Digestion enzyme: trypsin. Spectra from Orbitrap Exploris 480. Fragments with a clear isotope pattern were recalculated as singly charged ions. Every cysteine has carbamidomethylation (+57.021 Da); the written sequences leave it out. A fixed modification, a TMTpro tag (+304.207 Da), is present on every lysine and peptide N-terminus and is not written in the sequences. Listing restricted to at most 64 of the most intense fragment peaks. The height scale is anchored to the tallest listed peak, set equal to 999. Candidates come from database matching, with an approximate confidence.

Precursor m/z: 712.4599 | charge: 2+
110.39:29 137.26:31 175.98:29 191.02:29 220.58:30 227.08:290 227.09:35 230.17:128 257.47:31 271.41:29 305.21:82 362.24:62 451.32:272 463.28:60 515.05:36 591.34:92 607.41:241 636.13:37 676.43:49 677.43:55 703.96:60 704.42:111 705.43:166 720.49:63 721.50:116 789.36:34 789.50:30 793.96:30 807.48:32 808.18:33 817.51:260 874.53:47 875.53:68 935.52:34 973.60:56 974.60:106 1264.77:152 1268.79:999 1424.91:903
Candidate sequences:
  GTQLLGVK: 99%
Molecular formula: C52[13C]14H116N12[15N]4O17
Error: -0.2 ppm
Matched intensity: 28%
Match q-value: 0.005
Measured neutral mass: 1422.905 Da
Fragment matches:
451.32: y1
607.41: y3
720.49: y4
362.24: b1
463.28: b2
591.34: b3
704.42: b4
817.51: b5
874.53: b6
973.60: b7
676.43: a4
305.21: intact tag